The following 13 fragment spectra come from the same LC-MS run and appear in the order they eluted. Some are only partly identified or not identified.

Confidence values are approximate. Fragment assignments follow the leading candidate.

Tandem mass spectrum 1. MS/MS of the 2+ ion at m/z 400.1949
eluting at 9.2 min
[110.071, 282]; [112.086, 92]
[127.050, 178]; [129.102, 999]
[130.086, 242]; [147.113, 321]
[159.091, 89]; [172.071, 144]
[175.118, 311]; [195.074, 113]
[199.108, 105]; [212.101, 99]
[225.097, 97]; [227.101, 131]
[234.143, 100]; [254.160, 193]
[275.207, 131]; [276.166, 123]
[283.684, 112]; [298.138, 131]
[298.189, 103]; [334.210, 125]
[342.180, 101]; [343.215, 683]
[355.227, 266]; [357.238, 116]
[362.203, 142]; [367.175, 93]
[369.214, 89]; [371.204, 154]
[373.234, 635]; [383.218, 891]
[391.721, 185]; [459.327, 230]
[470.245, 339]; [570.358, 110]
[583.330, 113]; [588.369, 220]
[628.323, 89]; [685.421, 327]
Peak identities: -
Candidate: no peptide assigned

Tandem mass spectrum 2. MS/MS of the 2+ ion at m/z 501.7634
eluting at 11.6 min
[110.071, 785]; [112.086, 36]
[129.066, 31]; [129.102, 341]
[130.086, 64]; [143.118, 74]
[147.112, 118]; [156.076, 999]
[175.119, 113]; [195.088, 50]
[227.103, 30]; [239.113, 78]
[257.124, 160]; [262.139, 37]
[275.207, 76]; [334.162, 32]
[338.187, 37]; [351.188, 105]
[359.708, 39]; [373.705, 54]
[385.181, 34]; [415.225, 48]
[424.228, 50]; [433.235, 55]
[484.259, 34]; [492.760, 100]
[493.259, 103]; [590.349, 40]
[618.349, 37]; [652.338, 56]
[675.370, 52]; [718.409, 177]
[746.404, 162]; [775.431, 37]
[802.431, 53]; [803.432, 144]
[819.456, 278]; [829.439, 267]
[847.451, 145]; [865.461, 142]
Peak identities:
- 175.119: y1 +R
- 492.760: parent-18^2
- 493.259: parent-17^2
- 112.086: imm(R-17)
Candidate: KEESEKPR [20%] or QQENIDKK [20%] or anything else [60%]
Different peptides fit this precursor.

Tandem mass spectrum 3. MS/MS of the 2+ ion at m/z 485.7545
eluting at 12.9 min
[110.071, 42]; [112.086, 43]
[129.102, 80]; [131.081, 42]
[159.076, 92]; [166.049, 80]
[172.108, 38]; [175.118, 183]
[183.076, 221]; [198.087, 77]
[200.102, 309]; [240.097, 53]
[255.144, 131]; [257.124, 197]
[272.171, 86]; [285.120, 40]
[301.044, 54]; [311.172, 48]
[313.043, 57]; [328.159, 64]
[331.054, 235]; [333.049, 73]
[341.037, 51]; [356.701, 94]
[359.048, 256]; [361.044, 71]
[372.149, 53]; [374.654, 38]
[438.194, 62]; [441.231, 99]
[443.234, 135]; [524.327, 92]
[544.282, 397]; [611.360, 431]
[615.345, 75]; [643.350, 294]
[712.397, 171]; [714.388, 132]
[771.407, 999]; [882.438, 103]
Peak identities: -
Candidate: no confident match

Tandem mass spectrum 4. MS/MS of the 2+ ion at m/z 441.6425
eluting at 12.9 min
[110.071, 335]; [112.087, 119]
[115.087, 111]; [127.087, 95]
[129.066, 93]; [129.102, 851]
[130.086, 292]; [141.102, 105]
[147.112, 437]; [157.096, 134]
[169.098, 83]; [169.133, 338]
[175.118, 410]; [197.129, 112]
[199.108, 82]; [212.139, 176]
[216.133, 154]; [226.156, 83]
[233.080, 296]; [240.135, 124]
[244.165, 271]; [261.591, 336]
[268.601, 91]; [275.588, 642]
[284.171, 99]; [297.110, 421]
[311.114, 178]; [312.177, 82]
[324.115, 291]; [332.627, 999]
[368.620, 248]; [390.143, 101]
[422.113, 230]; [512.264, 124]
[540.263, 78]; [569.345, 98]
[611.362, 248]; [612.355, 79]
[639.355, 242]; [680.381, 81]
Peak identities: -
Candidate: no confident match

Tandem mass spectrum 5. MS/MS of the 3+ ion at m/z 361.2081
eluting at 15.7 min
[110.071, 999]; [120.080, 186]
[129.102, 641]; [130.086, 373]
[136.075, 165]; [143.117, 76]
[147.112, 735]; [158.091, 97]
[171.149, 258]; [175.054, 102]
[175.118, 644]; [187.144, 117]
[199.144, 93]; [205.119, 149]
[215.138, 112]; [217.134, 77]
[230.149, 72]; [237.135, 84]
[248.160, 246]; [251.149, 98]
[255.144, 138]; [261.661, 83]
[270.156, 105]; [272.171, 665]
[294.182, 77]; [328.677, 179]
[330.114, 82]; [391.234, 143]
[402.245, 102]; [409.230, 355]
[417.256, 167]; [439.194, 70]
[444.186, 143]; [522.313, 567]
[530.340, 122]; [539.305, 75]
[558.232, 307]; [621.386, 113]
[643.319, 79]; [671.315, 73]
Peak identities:
- 175.118: y1 +R
- 417.256: y3 +NK
- 530.340: y4 +I
- 237.135: b2 +HV
- 439.194: b4 +DS
- 158.091: y1-17
- 110.071: imm(H)
Candidate: HVDSIINKR [65%] or anything else [35%]

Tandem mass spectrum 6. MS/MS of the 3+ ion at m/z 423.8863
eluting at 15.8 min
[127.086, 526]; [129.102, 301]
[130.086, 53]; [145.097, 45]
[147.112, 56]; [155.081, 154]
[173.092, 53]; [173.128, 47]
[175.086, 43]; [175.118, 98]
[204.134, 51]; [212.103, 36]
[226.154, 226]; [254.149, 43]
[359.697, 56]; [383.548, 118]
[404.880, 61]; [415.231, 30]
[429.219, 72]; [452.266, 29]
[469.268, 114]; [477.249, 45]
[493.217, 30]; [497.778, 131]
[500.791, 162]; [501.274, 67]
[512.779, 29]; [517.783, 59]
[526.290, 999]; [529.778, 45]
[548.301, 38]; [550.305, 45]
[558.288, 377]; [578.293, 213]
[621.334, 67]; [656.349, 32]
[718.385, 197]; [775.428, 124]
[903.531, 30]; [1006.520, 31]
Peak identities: -
Candidate: unknown

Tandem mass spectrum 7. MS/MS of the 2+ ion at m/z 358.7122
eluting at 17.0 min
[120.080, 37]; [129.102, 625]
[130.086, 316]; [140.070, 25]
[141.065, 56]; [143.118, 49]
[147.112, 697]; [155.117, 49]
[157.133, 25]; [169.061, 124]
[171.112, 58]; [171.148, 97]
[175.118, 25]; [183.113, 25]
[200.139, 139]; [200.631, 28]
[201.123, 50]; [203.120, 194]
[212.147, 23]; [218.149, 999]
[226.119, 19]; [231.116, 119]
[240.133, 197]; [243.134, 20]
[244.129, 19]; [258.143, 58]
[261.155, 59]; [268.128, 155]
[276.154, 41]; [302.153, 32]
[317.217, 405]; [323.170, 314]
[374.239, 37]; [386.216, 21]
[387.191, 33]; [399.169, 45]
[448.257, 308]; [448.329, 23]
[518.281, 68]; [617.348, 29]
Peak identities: -
Candidate: no confident match

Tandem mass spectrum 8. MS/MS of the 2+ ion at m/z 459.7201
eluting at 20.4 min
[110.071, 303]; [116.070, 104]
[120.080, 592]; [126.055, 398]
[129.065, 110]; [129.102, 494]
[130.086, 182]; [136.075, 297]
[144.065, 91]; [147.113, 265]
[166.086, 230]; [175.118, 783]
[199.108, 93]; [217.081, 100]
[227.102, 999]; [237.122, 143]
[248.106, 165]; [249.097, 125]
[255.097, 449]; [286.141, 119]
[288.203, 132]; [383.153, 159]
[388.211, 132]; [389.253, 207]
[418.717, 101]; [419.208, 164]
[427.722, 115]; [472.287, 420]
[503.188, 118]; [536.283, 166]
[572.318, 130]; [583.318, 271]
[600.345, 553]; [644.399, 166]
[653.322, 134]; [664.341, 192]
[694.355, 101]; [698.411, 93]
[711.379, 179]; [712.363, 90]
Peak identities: -
Candidate: no confident match

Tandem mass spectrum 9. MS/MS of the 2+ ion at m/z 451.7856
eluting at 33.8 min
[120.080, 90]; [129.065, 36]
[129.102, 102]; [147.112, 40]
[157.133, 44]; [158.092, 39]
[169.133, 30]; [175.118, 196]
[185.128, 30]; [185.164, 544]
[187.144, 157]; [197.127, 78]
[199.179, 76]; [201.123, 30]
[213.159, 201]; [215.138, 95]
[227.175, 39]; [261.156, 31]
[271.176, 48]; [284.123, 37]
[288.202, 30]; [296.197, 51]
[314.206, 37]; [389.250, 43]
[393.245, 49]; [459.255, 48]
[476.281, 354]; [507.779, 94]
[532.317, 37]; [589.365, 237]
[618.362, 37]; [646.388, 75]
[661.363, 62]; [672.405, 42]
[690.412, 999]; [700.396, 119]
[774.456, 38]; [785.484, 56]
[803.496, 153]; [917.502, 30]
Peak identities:
- 175.118: y1 +R
- 288.202: y2 +L
- 389.250: y3 +T
- 476.281: y4 +S
- 589.365: y5 +I
- 690.412: y6 +T
- 803.496: y7 +L
- 213.159: b2 +VL
- 314.206: b3 +T
- 158.092: y1-17
- 271.176: y2-17
- 459.255: y4-17
- 672.405: y6-18
- 785.484: y7-18
- 393.245: y7-18^2
- 296.197: b3-18
- 185.164: a2
- 187.144: internal LT-28
- 197.127: internal LT-18
- 201.123: internal IS
- 215.138: internal LT
Candidate: VLTISTLR [98%]
Theoretical neutral mass: 901.5597 Da | Precursor mass error: -3.3 ppm | Explained intensity: 77% | Bonds covered: 7 of 7 | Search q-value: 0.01

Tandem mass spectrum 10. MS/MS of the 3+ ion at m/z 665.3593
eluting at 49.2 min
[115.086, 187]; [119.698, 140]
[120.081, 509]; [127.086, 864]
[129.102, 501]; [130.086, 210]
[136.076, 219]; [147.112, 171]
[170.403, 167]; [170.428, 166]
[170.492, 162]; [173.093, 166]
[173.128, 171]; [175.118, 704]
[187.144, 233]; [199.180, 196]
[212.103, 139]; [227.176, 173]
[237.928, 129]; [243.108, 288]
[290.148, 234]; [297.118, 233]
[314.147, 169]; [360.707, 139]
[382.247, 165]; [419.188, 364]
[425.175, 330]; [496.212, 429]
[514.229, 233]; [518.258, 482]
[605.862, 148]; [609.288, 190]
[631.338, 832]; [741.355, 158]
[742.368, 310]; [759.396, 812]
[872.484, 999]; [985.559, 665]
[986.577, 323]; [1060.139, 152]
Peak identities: -
Candidate: no confident match

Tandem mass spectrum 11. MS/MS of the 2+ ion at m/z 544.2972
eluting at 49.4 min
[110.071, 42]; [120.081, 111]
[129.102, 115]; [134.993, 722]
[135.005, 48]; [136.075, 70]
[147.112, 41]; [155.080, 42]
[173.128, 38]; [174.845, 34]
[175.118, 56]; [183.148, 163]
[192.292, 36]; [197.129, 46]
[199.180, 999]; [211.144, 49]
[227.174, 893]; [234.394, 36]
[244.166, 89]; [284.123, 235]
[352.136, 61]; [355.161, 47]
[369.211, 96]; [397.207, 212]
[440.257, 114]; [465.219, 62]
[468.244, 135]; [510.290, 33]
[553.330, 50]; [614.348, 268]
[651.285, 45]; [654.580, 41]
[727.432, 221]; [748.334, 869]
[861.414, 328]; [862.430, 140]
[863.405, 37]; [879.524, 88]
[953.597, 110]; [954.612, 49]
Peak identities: -
Candidate: not identified

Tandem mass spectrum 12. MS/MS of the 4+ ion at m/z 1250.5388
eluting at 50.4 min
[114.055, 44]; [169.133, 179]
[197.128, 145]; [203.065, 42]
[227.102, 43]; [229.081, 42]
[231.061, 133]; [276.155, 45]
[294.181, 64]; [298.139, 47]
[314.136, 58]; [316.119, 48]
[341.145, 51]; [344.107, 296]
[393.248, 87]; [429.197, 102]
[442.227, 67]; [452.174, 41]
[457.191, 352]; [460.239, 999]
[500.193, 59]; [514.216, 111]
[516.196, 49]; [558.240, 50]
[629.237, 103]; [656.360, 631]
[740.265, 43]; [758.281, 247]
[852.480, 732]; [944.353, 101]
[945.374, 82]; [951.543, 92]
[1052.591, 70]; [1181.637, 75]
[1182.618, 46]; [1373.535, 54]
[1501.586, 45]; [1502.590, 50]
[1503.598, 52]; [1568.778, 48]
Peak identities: -
Candidate: not identified

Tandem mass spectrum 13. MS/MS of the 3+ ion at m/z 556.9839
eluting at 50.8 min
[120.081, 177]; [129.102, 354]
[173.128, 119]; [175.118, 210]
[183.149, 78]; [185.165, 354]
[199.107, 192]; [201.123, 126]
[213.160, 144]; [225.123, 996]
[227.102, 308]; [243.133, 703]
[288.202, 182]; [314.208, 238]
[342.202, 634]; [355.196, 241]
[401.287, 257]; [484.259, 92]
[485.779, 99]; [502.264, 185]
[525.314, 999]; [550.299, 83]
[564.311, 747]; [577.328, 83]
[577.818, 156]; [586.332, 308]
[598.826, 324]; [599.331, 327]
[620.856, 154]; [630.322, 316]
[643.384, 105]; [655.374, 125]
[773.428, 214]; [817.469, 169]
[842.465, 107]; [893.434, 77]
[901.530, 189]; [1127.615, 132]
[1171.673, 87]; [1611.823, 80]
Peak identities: -
Candidate: unassigned

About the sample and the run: This one is from Homo sapiens. The peptides come from proteins digested with trypsin. Fragmentation by HCD; spectra measured on Orbitrap Exploris 480.